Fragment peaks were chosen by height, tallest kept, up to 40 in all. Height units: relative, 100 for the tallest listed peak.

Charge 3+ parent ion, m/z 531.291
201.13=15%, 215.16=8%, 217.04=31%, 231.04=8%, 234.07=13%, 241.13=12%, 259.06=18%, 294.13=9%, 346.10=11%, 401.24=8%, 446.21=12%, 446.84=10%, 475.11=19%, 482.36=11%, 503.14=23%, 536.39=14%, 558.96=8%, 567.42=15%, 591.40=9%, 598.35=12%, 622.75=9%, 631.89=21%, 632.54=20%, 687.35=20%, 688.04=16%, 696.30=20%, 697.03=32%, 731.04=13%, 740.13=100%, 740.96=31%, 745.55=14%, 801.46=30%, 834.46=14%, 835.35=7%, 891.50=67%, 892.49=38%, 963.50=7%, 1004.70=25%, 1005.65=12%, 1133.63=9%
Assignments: 294.13 = y2 +FK; 536.39 = y4 +EL; 834.46 = y7 +GLK; 891.50 = y8 +G; 446.21 = y8++; 1004.70 = y9 +I; 503.14 = y9++; 1133.63 = y10 +E; 567.42 = y10++; 631.89 = y11++ +E; 696.30 = y12++ +E; 740.13 = y13++ +S; 201.13 = b2 +LS; 687.35 = y12-H2O++; 731.04 = y13-H2O++; 835.35 = y7 13C; 892.49 = y8 13C; 1005.65 = y9 13C
Call: LSEEEIGGLKELFK, 99%
PTMs: none
Chemical formula: C72H118N16O24
Calculated mass: 1590.8505 Da
Cleavages seen: 9 of 13
Residues whose order the peaks leave open: G8-K10, E11-L12, F13-K14

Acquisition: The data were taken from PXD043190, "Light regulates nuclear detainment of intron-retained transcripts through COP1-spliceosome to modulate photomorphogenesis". The sample was taken from Arabidopsis thaliana. Conditions of this sample: genotype: DCS6 overexpression (YFP tag); treatment: immunoprecipitation bait DCS6 (YFP tag). Proteolytic enzyme: trypsin. Mass spectrometer Orbitrap Fusion, fragmentation HCD. MS2 resolution: low (0.5 m/z tolerance).